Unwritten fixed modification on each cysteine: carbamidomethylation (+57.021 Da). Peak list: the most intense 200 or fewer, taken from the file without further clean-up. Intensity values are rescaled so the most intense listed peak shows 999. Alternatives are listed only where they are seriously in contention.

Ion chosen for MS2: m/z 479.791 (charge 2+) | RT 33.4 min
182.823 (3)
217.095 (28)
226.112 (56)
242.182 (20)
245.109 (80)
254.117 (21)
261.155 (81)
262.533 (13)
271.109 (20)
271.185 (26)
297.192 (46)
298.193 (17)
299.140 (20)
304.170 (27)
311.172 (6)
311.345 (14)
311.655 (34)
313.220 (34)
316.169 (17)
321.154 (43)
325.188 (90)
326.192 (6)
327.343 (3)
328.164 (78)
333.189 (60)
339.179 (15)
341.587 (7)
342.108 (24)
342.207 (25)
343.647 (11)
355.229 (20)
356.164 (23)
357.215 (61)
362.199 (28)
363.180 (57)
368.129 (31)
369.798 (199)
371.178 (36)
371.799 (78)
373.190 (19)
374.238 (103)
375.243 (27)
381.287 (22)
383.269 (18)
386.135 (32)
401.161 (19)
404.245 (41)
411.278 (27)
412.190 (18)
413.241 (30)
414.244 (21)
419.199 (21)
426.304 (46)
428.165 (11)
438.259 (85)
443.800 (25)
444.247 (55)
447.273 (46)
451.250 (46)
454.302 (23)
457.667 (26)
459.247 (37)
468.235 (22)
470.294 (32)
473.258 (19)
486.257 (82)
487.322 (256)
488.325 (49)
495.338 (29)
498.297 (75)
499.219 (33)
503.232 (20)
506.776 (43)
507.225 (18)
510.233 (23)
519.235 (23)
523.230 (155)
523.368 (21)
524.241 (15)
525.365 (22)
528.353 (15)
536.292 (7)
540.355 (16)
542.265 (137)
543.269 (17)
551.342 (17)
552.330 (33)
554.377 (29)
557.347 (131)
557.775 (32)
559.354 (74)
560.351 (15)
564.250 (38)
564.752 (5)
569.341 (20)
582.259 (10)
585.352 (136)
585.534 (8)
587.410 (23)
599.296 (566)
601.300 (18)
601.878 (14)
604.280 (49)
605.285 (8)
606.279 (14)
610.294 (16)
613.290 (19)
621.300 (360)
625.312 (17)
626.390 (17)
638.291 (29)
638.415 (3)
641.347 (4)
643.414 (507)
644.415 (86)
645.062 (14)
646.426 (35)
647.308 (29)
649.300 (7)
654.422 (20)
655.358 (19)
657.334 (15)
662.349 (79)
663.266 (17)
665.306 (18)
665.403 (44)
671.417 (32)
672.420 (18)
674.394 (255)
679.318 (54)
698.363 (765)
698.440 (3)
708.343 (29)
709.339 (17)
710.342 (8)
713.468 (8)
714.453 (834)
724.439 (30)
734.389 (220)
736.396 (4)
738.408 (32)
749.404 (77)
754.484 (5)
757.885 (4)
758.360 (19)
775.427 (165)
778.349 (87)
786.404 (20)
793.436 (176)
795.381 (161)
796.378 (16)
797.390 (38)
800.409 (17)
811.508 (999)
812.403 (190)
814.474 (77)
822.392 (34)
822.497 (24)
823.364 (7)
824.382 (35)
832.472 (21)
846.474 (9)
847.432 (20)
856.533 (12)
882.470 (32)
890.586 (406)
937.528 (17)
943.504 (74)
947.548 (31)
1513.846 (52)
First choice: FPAGVILNK (confident)
Modifications: none
Molecular formula: C46H75N11O11
Monoisotopic mass: 957.5648 Da
Explained intensity: 29%
Backbone bonds with an ion: 7 of 8
Organism: Flavobacterium johnsoniae
Order taken from the database: N8-K9
Peak labels: 811.508 (y(8)); 714.453 (y(7)); 643.414 (y(6)); 487.322 (y(4)); 374.238 (y(3)); 325.188 (PAGV internal); 644.415 (y(6) isotope); 261.155 (y(2)); 357.215 (y(3)-NH3); 488.325 (y(4) isotope); 470.294 (y(4)-NH3); 375.243 (y(3) isotope); 373.190 (b(4)); 626.390 (y(6)-NH3); 316.169 (b(3)); 326.192 (PAGV internal isotope)

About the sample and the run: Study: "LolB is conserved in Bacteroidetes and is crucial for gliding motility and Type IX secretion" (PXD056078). Organism of origin: Flavobacterium johnsoniae. Enzyme used for proteolysis: trypsin. Instrument used: timsTOF Pro.